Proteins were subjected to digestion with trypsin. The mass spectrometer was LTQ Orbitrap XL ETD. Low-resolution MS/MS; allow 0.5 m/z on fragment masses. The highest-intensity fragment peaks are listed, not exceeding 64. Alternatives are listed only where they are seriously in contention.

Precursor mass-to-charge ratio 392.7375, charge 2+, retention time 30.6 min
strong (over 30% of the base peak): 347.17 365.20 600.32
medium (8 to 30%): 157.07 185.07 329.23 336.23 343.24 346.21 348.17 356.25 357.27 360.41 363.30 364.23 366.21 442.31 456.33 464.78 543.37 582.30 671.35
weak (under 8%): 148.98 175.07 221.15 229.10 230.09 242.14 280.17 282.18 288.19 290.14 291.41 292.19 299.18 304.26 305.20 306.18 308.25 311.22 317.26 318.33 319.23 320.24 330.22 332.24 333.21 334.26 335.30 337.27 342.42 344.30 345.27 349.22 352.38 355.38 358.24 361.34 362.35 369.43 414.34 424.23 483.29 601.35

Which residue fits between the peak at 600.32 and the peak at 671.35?
Observed 71.03, residue mass 71.04, matched to alanine (A).

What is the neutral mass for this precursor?
783.460 Da, calculated as (m/z − 1.00728) × 2.

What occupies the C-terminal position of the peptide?
Arginine [R].

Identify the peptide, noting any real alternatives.
IAGSLPAR (0.99)

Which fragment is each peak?
157.07 a2 or y1-H2O; 175.07 y1; 185.07 b2; 242.14 b3; 311.22 b4-H2O; 329.23 b4; 336.23 y7 2+; 343.24 y3; 414.34 a5; 424.23 b5-H2O; 442.31 b5; 456.33 y4; 543.37 y5; 600.32 y6; 601.35 y6 isotope; 671.35 y7

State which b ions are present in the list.
b2, b3, b4 and b5.

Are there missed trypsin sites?
No.